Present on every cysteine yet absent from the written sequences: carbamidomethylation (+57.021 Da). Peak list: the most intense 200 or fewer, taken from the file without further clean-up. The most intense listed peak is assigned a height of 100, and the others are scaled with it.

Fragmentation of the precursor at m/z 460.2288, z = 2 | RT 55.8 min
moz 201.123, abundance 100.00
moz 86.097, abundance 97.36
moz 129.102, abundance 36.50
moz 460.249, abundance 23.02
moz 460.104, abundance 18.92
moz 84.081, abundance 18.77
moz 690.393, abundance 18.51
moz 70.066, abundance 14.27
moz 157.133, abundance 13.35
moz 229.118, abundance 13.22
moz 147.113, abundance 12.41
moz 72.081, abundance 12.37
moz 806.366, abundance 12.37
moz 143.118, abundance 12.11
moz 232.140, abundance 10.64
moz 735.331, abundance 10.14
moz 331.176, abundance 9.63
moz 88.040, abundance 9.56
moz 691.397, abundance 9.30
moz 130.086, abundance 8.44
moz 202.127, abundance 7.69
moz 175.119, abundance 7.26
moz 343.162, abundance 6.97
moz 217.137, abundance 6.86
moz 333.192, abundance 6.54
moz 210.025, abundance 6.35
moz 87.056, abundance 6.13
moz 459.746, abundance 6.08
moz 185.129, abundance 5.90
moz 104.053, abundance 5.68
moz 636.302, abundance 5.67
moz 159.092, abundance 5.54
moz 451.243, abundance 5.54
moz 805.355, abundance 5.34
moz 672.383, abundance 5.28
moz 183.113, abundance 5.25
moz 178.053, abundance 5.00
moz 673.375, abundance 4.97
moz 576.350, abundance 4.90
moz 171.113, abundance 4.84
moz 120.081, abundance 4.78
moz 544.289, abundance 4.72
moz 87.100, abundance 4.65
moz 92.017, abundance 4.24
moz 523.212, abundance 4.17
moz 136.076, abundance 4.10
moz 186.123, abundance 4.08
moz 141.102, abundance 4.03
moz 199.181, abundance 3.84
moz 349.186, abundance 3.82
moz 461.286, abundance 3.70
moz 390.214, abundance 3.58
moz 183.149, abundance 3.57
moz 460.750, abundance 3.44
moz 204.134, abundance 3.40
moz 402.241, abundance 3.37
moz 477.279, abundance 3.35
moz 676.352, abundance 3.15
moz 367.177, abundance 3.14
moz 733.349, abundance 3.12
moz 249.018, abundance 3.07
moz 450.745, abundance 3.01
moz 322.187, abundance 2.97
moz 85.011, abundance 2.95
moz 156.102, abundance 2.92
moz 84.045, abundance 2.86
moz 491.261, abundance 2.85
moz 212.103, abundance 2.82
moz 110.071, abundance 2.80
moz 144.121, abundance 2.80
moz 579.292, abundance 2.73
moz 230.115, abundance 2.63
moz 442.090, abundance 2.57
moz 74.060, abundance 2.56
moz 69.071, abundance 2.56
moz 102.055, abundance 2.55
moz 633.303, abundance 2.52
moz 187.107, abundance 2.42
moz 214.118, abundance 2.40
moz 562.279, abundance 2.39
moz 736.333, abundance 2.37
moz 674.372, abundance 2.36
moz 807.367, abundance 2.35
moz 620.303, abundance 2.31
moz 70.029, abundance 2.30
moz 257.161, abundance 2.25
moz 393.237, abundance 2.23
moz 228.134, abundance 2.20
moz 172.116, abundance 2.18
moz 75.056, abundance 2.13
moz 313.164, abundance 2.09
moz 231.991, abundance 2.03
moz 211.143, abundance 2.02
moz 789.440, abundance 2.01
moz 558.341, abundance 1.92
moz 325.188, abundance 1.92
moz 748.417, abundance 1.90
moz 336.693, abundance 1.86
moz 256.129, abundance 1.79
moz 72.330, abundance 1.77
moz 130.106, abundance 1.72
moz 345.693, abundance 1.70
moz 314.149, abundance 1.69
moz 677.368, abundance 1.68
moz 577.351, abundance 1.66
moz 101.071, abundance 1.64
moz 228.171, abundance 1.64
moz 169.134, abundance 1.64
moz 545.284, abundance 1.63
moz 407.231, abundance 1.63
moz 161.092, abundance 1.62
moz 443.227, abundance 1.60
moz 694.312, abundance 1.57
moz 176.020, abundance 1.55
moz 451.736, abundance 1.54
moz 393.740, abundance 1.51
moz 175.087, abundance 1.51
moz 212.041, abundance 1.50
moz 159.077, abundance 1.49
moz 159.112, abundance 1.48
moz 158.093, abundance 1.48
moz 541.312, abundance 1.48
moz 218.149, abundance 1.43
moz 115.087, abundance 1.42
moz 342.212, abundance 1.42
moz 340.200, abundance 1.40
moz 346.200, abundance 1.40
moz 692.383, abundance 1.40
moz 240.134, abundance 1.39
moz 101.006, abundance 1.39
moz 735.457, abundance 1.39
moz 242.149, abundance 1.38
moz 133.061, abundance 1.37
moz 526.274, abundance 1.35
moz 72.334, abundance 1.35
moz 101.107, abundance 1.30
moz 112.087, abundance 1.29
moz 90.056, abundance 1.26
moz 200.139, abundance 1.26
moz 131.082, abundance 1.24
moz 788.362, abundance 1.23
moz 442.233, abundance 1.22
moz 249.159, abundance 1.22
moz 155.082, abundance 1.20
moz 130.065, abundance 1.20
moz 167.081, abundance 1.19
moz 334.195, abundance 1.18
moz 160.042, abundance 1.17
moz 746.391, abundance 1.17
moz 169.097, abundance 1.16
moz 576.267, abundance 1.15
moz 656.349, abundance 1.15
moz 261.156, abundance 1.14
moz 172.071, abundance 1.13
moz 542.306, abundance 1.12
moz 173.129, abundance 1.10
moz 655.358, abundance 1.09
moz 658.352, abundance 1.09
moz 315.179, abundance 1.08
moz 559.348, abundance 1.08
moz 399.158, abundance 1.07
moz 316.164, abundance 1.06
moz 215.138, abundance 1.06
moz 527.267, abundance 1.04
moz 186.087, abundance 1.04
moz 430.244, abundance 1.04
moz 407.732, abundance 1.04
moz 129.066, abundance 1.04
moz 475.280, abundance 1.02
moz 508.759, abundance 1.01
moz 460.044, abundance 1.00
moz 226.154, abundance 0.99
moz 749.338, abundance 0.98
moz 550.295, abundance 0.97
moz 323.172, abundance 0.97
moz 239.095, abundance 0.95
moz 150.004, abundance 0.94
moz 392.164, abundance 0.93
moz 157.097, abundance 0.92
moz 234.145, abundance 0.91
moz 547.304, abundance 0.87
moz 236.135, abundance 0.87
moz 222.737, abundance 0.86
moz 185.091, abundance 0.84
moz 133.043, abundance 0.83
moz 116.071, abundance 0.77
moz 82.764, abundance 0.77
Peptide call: LADETWGK - very high, 99%
Modifications: none; Chemical formula: C41H62N10O14; Explained intensity: 31%; Bond coverage: 7 of 7; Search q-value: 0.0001
Assigned peaks: y1 (147.113) | y2 (204.134) | y3 (390.214) | y4 (491.261) | y5 (620.303) | y6 (735.331) | y7 (806.366) | b2 (185.129) | y1-H2O (129.102) | y1-NH3 (130.086) | y2-H2O (186.123) | y2-NH3 (187.107) | y7-H2O (788.362) | a2 (157.133) | immonium T (74.060) | immonium E-H2O (84.045) | immonium K-NH3 (84.081) | immonium L/I (86.097) | immonium D (88.040) | immonium K (101.107) | immonium E (102.055) | immonium W (159.092) | immonium L/I 13C (87.100) | y1-H2O 13C (130.106) | y6 13C (736.333) | y7 13C (807.367)

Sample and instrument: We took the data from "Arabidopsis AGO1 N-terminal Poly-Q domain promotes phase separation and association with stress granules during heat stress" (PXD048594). Derived from Arabidopsis thaliana. Conditions of this sample: material: seedlings, GFP immunoprecipitate. Peptides were generated by digestion with trypsin. Instrument | Q Exactive Plus.